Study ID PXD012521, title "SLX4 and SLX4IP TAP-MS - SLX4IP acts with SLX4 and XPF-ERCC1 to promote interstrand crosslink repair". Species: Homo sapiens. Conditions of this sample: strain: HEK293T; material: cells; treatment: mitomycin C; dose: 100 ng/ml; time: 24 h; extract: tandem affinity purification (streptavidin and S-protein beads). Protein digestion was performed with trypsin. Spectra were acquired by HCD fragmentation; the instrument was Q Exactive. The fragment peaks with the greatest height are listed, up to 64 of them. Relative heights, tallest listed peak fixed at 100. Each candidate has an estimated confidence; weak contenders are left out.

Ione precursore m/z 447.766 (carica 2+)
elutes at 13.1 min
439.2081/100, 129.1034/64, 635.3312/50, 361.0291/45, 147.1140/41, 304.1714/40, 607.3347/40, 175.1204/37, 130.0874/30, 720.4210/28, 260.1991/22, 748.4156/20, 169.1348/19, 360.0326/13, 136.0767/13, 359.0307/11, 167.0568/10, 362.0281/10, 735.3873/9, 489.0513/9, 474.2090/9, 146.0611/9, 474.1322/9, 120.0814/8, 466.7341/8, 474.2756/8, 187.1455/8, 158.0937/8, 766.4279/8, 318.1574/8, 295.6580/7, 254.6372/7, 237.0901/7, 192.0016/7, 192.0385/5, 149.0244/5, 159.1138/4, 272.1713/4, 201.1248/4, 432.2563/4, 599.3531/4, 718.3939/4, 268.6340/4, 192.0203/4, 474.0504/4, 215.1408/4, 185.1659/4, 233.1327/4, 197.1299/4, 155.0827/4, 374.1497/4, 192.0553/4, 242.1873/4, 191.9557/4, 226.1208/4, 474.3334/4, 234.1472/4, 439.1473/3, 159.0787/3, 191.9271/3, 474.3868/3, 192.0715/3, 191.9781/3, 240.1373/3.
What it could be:
1. [Gln->pyro-Glu]-QRGNPVLK: very likely
Mods: cyclisation to pyroglutamate on the N-terminus
Theoretical neutral mass: 893.5083 Da
Explained intensity: 48%
Bond coverage: 4 of 7
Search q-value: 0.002
Protein: DNA excision repair protein ERCC-1 (ERCC1, P07992)
Protein positions: 107-114
Organism: Homo sapiens
Measured neutral mass: 893.517 Da
Order not fixed by the main ion series: Q1-N4
Peaks accounted for:
  129.1034 y1-H2O
  130.0874 y1-NH3
  147.1140 y1
  242.1873 y2-H2O
  260.1991 y2
  268.6340 b5++
  439.2081 b4
  607.3347 a6
  635.3312 b6
  720.4210 a7
  748.4156 b7